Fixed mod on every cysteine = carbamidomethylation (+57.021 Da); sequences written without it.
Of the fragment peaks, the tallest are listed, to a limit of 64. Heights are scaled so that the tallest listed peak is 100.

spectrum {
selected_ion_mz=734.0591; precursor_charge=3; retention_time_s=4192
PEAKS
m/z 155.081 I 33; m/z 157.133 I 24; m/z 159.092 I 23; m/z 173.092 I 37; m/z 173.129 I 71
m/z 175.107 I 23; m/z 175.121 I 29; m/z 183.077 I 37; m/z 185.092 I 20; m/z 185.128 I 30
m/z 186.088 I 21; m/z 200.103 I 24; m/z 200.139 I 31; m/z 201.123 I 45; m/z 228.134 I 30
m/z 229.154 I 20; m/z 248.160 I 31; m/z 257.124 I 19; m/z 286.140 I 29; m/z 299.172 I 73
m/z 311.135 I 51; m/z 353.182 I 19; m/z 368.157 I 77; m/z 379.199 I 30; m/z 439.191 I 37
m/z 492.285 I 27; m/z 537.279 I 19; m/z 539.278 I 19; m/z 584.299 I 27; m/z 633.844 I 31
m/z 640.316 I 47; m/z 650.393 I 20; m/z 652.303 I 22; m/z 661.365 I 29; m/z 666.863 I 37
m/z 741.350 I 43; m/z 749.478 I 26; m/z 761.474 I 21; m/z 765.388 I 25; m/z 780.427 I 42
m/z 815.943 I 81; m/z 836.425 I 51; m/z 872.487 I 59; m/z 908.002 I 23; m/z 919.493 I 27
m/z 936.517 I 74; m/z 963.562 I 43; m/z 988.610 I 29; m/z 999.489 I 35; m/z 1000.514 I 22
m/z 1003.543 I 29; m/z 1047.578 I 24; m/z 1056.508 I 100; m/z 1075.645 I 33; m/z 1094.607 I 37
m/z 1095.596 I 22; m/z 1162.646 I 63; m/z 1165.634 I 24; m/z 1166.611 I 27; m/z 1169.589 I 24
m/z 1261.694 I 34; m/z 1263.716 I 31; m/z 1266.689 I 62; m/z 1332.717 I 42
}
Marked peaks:
- y2 +TK, 248.16
- y3 +M, 379.20
- y4 +I, 492.29
- y8, 919.49
- y9 +K, 1047.58
- y11 +VD, 1261.69
- y12 +A, 1332.72
- y12(2+), 666.86
- y14(2+) +NI, 780.43
- y15(2+) +A, 815.94
- y16(2+) +L, 872.49
- y17(2+) +A, 908.00
- y18(2+) +G, 936.52
- b2-H2O, 183.08
- b3-H2O, 311.14
- b4-H2O, 368.16
- b5-H2O, 439.19
- a2, 173.09
- AQG internal, 257.12
- AVD internal, 286.14
- LAN internal, 299.17
Peptide call: EAQGALANIAVDKANLEIMTK
Estimated probability: 99%
Elemental formula: C94H162N26O32S
Calculated mass: 2199.1569 Da
Mass error: -0.7 ppm
Matched intensity: 39%
Cleavages seen: 12 of 20
Taxon: Homo sapiens
Observed mass: 2199.155 Da
Residues the ladder does not order: E1-Q3, N8-I9, V11-D12, A14-E17, T20-K21

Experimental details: The sample was obtained from Homo sapiens. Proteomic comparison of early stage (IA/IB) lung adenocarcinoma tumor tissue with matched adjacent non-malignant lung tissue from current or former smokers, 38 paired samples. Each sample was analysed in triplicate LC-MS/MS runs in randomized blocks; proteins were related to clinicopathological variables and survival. Fragmentation type: HCD.